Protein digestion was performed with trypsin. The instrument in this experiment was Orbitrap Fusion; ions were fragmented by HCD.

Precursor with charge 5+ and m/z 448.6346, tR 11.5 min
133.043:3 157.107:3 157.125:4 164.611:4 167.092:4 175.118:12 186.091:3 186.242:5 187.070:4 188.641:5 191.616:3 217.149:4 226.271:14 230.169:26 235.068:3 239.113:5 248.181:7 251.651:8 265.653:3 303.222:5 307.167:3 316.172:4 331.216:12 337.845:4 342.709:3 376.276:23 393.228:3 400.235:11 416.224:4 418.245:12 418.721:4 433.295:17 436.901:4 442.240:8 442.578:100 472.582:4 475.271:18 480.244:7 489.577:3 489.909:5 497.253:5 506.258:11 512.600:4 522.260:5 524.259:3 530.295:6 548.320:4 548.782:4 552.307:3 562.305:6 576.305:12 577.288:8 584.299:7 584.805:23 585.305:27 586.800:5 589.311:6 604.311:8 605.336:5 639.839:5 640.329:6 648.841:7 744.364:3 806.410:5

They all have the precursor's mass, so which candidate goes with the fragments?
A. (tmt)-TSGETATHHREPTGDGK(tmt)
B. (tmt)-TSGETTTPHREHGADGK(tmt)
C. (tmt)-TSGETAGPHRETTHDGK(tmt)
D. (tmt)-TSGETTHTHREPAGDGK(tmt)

Selected: D, (tmt)-TSGETTHTHREPAGDGK(tmt). Totals of matched b and y ions: 10 for A, 10 for B, 9 for C and 13 for D.

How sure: 99%
Annotated peaks: y1 at 376.276; y1(2+) at 188.641; y2 at 433.295; y2(2+) at 217.149; y3 at 548.320; y4 at 605.336; y10(2+) at 648.841; b1 at 331.216; b2 at 418.245; b3 at 475.271; b4 at 604.311; b6 at 806.410; b11(3+) at 489.577; y9-H2O(2+) at 589.311; y10-H2O(2+) at 639.839; y10-NH3(2+) at 640.329; b2-H2O at 400.235; a1 at 303.222; whole tag at 230.169; b11(3+) 13C at 489.909